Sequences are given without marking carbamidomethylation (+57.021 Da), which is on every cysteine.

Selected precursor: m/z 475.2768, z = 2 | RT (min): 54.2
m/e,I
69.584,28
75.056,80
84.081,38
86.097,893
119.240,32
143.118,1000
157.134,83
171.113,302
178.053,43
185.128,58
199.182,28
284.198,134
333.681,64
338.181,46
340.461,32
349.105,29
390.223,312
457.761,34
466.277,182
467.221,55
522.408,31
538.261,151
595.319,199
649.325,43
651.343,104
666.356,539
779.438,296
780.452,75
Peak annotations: [(84.081, "imm. K-NH3"), (86.097, "imm. L/I"), (143.118, "a2"), (157.134, "int LA-CO"), (171.113, "b2"), (185.128, "int LA"), (284.198, "b3"), (333.681, "y5++"), (390.223, "y6++"), (466.277, "y3"), (595.319, "y4"), (649.325, "y5-NH3"), (666.356, "y5"), (779.438, "y6")]
First choice: GILAEYRK [secure]
Intensity explained: 84%; Backbone bonds with an ion: 4 of 7; Measured neutral mass: 948.539 Da

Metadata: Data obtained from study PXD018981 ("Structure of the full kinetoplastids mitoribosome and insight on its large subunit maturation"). The study's record names Leishmania tarentolae and Trypanosoma cruzi cruzi. Proteolysis was carried out with trypsin. Acquisition was done on Q Exactive.